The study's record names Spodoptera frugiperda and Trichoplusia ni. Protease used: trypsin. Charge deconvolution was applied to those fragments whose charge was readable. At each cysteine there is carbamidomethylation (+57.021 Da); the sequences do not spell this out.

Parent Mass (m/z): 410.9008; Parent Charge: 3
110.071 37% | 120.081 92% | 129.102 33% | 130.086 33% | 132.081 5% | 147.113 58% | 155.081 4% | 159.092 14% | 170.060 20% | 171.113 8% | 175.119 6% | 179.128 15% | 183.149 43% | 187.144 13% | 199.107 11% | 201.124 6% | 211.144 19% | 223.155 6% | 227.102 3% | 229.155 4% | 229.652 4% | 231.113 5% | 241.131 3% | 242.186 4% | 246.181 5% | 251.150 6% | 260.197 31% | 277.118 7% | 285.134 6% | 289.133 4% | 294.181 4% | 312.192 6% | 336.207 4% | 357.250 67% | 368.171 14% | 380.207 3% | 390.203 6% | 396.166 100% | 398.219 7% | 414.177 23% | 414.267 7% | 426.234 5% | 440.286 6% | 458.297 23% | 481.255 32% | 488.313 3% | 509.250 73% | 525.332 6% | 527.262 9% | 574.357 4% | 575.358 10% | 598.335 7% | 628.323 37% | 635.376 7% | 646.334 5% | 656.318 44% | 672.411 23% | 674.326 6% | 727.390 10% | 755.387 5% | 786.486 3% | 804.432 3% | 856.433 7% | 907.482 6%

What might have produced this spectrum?
EFHIFVTPLK - 99%

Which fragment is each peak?
147.113: y1 +K; 260.197: y2 +L; 357.250: y3 +P; 179.128: y3++; 458.297: y4 +T; 229.652: y4++; 277.118: b2 +EF; 414.177: b3 +H; 527.262: b4 +I; 674.326: b5 +F; 129.102: y1-H2O; 130.086: y1-NH3; 242.186: y2-H2O; 440.286: y4-H2O; 396.166: b3-H2O; 509.250: b4-H2O; 656.318: b5-H2O; 755.387: b6-H2O; 856.433: b7-H2O; 646.334: a5; 171.113: int. TP-CO; 183.149: int. PL-CO; 199.107: int. TP; 201.124: int. VT; 211.144: int. PL; 223.155: int. HI-CO; 251.150: int. HI; 285.134: int. FH; 294.181: int. TPL-H2O; 312.192: int. TPL; 398.219: int. FHI; 110.071: imm. H; 120.081: imm. F

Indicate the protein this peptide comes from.
SFRICE_000868 (SFRICE_000868, A0A2H1VP18, Spodoptera frugiperda), residues 406 to 415 (other genes whose proteins hold it: 1).

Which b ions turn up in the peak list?
b2, b3, b4 and b5.